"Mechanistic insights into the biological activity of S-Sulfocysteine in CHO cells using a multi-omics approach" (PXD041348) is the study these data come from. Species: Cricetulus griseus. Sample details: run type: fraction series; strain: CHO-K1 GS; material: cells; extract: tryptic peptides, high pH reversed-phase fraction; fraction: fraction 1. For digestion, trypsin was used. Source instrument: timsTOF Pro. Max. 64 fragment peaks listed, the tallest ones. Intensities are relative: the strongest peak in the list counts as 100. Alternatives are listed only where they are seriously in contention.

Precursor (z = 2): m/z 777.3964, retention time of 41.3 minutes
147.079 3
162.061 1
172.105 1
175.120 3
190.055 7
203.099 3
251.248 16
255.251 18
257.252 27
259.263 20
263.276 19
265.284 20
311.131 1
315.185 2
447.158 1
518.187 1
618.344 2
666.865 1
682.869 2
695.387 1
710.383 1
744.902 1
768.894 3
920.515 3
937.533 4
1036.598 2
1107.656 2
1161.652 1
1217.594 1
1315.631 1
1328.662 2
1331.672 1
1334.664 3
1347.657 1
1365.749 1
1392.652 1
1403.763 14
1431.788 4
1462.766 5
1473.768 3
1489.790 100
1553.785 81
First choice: [+42.0106]-M[+15.9949]EQAVGGESK[+304.2071]R
Posterior probability: 90%
Molecular formula: C57[13C]7H109N17[15N]2O23S; Theoretical neutral mass: 1552.7840 Da; Mass error: -3.7 ppm; Bonds covered: 6 of 10; Observed mass: 1552.778 Da; Stretches of unproven order: G6-K10
Peaks accounted for: 1553.785 prec, 190.055 b1, 937.533 y6, 920.515 y6-NH3, 768.894 prec-NH3 2+, 175.120 y1, 1107.656 y8, 618.344 y9 2+, 1036.598 y7, 682.869 y10 2+, 447.158 b3, 518.187 b4, 162.061 a1